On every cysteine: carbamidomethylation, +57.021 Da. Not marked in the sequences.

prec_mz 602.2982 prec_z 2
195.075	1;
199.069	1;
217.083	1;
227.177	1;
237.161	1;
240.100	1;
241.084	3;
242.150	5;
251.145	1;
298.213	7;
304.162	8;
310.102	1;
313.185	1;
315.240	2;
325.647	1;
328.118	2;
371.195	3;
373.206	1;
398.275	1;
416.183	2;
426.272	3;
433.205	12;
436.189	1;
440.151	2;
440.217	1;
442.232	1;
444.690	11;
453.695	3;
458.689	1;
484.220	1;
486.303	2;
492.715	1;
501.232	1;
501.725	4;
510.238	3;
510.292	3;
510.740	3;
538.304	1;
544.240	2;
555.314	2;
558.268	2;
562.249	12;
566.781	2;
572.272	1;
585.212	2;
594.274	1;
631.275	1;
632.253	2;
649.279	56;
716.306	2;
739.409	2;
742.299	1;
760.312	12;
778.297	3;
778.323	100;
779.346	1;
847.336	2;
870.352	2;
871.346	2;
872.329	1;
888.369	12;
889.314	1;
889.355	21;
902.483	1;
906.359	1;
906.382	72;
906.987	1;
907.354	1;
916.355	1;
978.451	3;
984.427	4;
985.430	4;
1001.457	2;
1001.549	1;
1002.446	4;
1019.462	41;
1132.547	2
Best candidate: ALLQESEEER
Match confidence: confident, 99%
Modified residues: none | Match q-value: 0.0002 | Residues whose order the peaks leave open: E9-R10
Fragment ions: 217.083 int ES; 227.177 int LL; 242.150 int LQ; 298.213 b3+; 304.162 y2+; 371.195 int LQE; 398.275 a4+; 416.183 y3-NH3+; 426.272 b4+; 433.205 y3+; 444.690 y7-H2O++; 453.695 y7++; 501.232 y8-H2O++; 501.725 y8-NH3++; 510.238 y8++; 544.240 y4-H2O+; 555.314 b5+; 558.268 y9-NH3++; 562.249 y4+; 566.781 y9++; 631.275 y5-H2O+; 632.253 y5-NH3+; 649.279 y5+; 760.312 y6-H2O+; 778.323 y6+; 888.369 y7-H2O+; 889.355 y7-NH3+; 906.382 y7+; 1001.457 y8-H2O+; 1002.446 y8-NH3+; 1019.462 y8+; 1132.547 y9+

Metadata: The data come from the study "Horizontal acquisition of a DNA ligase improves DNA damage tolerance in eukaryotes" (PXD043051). The sample comes from Adineta vaga. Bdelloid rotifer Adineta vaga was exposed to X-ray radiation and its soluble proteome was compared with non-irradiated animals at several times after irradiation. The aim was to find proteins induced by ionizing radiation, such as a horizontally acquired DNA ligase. Sample details: material: whole animal soluble protein extract. enzyme=trypsin. These spectra were measured on timsTOF Pro.